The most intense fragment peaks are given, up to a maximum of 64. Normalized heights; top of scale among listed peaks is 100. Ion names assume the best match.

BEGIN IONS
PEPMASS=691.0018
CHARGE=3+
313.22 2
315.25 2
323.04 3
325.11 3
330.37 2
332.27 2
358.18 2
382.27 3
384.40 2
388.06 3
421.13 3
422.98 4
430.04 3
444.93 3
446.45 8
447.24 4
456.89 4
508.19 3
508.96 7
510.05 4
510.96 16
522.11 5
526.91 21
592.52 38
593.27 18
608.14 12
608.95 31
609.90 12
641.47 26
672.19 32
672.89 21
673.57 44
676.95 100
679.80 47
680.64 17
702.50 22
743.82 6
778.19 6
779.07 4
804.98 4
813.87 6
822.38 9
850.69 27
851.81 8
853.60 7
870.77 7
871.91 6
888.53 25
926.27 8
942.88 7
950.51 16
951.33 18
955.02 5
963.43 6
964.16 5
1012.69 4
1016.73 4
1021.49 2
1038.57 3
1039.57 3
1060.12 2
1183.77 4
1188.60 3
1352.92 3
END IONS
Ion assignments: y3 +QGK at 332.27, y4 +N at 446.45, y7 +GAQ at 702.50, y9 +GE at 888.53, y9++ at 444.93, y10 +K at 1016.73, y10++ at 508.96, y16++ at 822.38, y17++ +G at 850.69, y19++ +AE at 950.51, b11 at 1183.77, b11++ at 592.52, y12-NH3++ at 593.27, b8-NH3 at 853.60
Best hit: [Carbamyl]-KAEGAQNQGQKGEGAQNQGK
Conf.: 0.35
Competing matches: K[Carbamyl]AEGAQNQGQKGEGAQNQGK - 0.30; another sequence or form - 0.35
The peaks do not settle the modification site.

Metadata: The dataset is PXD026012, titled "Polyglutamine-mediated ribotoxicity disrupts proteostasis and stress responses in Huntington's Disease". Organisms in this study: Homo sapiens and Mus musculus. Recorded for this sample: method: CID, ion trap MS/MS peak list (MaxQuant). The proteins underwent trypsin digestion. Fragment masses are of low resolution, good to about 0.5 m/z.